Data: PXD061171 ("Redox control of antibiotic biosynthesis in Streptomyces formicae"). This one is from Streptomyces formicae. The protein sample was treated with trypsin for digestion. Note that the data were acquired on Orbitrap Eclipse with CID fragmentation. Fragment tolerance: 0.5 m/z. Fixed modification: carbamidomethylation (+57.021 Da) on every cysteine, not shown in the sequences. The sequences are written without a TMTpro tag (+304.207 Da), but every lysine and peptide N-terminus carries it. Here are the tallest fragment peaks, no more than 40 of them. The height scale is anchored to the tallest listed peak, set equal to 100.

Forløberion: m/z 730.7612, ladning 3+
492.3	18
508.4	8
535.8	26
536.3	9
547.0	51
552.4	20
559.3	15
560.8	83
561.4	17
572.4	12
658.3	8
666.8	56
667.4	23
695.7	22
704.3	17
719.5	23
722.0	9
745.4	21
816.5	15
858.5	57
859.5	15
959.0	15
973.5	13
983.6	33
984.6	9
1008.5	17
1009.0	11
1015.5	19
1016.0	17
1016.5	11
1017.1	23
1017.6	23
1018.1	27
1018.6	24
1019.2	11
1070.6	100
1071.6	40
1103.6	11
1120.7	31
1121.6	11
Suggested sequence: RPVVINHPDLGETIAVR - 0.99
Mods: only the fixed ones
Calculated monoisotopic mass: 2189.2605 Da
Precursor mass error: +0.6 ppm
Cleavages seen: 8 of 16
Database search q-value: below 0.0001
Protein match: Dihydrolipoamide acetyltransferase component of pyruvate dehydrogenase complex (KY5_2166, A0A291Q6W9)
Residues: 533-549
Precursor neutral mass: 2189.262 Da
Residues whose order the peaks leave open: R1-N6, G11-E12, T13-A15
Explained peaks:
492.3	18 (b6 2+)
508.4	8 (none)
535.8	26 (y10 2+)
536.3	9 (none)
547.0	51 (none)
552.4	20 (none)
559.3	15 (y5)
560.8	83 (b7 2+)
561.4	17 (none)
572.4	12 (none)
658.3	8 (none)
666.8	56 (b9 2+)
667.4	23 (none)
695.7	22 (none)
704.3	17 (none)
719.5	23 (none)
722.0	9 (none)
745.4	21 (y7)
816.5	15 (b12 2+)
858.5	57 (y8)
859.5	15 (y8 isotope)
959.0	15 (b15 2+)
973.5	13 (y9)
983.6	33 (b6)
984.6	9 (b6 isotope)
1008.5	17 (b16 2+)
1009.0	11 (none)
1015.5	19 (none)
1016.0	17 (none)
1016.5	11 (none)
1017.1	23 (none)
1017.6	23 (none)
1018.1	27 (none)
1018.6	24 (none)
1019.2	11 (none)
1070.6	100 (y10)
1071.6	40 (y10 isotope)
1103.6	11 (b7-NH3)
1120.7	31 (b7)
1121.6	11 (b7 isotope)